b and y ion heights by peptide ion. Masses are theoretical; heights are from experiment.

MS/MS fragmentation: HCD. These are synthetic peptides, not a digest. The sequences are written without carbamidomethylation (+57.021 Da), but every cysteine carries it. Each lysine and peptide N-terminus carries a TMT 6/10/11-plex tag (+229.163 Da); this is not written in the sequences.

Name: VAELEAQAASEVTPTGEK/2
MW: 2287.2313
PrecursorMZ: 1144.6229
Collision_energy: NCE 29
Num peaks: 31
329.239 272 b1
376.276 318 y1
400.276 159 b2
505.318 68 y2
529.318 409 b3
562.340 182 y3
642.402 272 b4
663.387 23 y4
760.440 999 y5
771.445 522 b5
842.482 340 b6
861.488 454 y6
960.556 204 y7
970.541 431 b7
1041.578 386 b8
1089.599 136 y8
1112.615 295 b9
1176.631 272 y9
1199.647 114 b10
1247.668 272 y10
1318.705 250 y11
1328.690 159 b11
1427.758 204 b12
1446.764 114 y12
1517.801 159 y13
1528.806 204 b13
1646.844 91 y14
1759.927 45 y15
1888.970 23 y16
1912.970 23 b17
1960.007 45 y17

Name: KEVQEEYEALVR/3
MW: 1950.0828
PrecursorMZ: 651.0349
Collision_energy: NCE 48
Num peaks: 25
175.119 999 y1
274.187 110 y2
294.218 150 b1++
358.739 729 b2++
387.271 90 y3
408.273 240 b3++
458.309 549 y4
472.302 410 b4++
536.824 539 b5++
587.351 390 y5
587.428 50 b1
601.345 769 b6++
682.877 170 b7++
716.471 100 b2
747.398 110 b8++
750.414 130 y6
815.539 30 b3
879.457 90 y7
943.598 30 b4
1008.500 50 y8
1072.640 30 b5
1136.558 20 y9
1201.683 30 b6
1235.627 50 y10
1364.669 30 y11

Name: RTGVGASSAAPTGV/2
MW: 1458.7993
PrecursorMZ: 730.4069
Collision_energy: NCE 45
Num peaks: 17
118.086 130 y1
175.108 250 y2
276.155 470 y3
373.208 490 y4
429.753 390 b7++
473.269 999 b8++
487.319 20 b2
508.788 579 b9++
544.307 200 b10++
592.833 10 b11++
643.409 20 b4
700.430 50 b5
771.467 50 b6
858.500 60 b7
945.531 200 b8
1016.569 260 b9
1087.606 110 b10

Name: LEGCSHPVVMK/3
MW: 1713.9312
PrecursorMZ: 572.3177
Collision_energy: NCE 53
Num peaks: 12
343.254 999 b1
376.276 789 y1
457.224 10 b6++
472.297 819 b2
507.316 549 y2
529.318 569 b3
606.385 330 y3
689.349 410 b4
705.453 90 y4
776.381 170 b5
802.506 40 y5
913.440 20 b6

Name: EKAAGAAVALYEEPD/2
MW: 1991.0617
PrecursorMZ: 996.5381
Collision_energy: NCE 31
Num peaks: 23
134.045 50 y1
231.098 509 y2
359.213 10 b1
360.140 20 y3
529.324 210 b7++
578.858 370 b8++
614.377 999 b9++
670.919 659 b10++
716.471 20 b2
752.450 160 b11++
787.508 20 b3
816.972 290 b12++
858.545 30 b4
881.493 230 b13++
915.566 20 b5
986.604 40 b6
1057.641 70 b7
1156.709 90 b8
1227.746 100 b9
1340.830 80 b10
1503.894 20 b11
1632.936 20 b12
1761.979 20 b13

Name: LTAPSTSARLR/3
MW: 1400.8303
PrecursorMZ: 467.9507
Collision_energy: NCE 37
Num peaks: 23
175.119 260 y1
258.174 10 y4++
288.203 70 y2
301.690 40 y5++
343.254 150 b1
352.214 40 y6++
395.730 20 y7++
444.255 200 y8++
444.302 370 b2
479.774 110 y9++
515.341 999 y4
530.299 160 y10++
557.825 140 b9++
602.373 100 y5
612.392 20 b4
614.367 90 b10++
699.424 140 b5
703.421 80 y6
790.453 100 y7
800.472 20 b6
887.504 260 y8
958.541 70 y9
1059.591 40 y10

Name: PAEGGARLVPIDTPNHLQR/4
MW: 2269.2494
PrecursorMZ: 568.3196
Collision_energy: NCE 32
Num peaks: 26
175.119 40 y1
277.164 50 y4++
303.178 50 y2
334.185 40 y5++
382.712 260 y6++
416.262 80 y3
433.236 519 y7++
434.746 30 b7++
491.288 50 b8++
527.303 50 b3
540.822 290 b9++
553.320 110 y4
581.992 40 y16+++
589.348 10 b10++
595.817 30 y10++
619.006 20 b16+++
645.890 80 b11++
656.700 10 b17+++
667.363 80 y5
699.387 20 b18+++
703.404 999 b12++
753.927 190 b13++
764.416 160 y6
859.475 70 b15++
865.464 20 y7
980.491 30 y8

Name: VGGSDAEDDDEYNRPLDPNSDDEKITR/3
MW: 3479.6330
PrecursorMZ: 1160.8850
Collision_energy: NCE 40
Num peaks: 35
175.119 170 y1
276.167 60 y2
329.239 310 b1
386.260 120 b2
389.251 30 y3
438.279 60 y5++
443.282 80 b3
495.793 30 y6++
530.314 50 b4
645.341 480 b5
702.370 230 y10++
716.378 130 b6
746.509 180 y4
816.426 80 y12++
845.420 150 b7
864.952 40 y13++
875.551 500 y5
876.879 70 b14++
960.447 200 b8
990.578 340 y6
1039.461 559 b17++
1075.474 190 b9
1081.556 50 y16++
1105.605 40 y7
1146.077 80 y17++
1190.501 250 b10
1192.637 40 y8
1203.590 60 y18++
1261.104 40 y19++
1303.552 30 b22++
1306.680 30 y9
1319.544 130 b11
1403.733 999 y10
1596.650 20 b13
1728.897 20 y13